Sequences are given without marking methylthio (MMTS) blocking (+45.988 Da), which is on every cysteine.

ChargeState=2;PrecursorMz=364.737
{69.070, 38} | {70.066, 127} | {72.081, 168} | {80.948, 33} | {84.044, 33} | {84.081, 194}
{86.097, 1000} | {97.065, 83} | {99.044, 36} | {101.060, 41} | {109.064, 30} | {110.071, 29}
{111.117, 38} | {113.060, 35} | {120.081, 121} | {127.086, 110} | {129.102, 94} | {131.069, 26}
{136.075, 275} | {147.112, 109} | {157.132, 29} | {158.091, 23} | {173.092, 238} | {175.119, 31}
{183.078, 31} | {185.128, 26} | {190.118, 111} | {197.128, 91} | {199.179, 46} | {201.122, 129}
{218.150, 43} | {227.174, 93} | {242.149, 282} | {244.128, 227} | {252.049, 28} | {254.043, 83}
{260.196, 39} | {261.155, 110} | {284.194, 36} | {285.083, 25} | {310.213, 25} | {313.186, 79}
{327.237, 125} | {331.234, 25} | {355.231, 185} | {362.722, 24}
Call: GIALLNK (fair, 80%)
Peak identities:
mz,ion
84.08,K-NH3 immonium
86.10,L/I immonium
129.10,y1-H2O+
147.11,y1+
242.15,b3+
244.13,y2-NH3+
261.16,y2+
327.24,a4+
355.23,b4+

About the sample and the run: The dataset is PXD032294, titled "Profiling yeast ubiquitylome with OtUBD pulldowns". The sample was sourced from Saccharomyces cerevisiae. Conditions of this sample: material: whole cell lysate, affinity pulldown eluate; medium: YPD; time: mid-exponential phase. Proteins were proteolysed with trypsin. Instrument = Q Exactive.